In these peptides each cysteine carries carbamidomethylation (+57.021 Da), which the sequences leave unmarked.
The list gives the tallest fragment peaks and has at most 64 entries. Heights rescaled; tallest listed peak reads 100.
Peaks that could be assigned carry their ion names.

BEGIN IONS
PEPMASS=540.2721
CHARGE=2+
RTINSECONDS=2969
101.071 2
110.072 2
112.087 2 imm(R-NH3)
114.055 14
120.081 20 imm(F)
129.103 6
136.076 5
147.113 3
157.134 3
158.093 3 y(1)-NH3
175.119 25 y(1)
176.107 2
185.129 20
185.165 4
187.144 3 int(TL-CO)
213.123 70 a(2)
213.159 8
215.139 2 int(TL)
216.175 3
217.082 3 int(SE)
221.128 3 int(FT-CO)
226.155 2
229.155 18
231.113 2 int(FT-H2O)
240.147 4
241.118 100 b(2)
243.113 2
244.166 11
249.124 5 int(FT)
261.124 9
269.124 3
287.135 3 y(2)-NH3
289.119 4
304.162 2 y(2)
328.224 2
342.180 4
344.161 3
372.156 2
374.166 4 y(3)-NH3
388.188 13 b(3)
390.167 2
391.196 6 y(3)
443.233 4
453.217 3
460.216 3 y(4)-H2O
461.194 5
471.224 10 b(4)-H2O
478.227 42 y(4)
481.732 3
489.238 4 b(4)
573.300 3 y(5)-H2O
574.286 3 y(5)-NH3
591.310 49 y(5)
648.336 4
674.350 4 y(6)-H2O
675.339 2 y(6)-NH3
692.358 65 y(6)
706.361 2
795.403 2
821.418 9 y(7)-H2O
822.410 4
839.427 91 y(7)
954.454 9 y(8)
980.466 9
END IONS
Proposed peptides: {"[Delta:H(2)C(2)]-VDFTLSSER": "90%"}
PTMs: an acetaldehyde adduct on the N-terminus | Theoretical neutral mass: 1078.5295 Da | Precursor error: +0.1 ppm | Matched intensity: 76% | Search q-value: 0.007 | Stretches of unproven order: none

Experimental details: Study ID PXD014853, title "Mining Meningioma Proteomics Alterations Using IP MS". The biological source of the sample is Homo sapiens. Conditions of this sample: material: brain tumor tissue lysate; treatment: immunoprecipitation with anti-ANXA2 antibody; extract: ANXA2 immunoprecipitate, SDS-PAGE separated. Proteins were cut into peptides with trypsin. Run on Q Exactive, fragmented with HCD.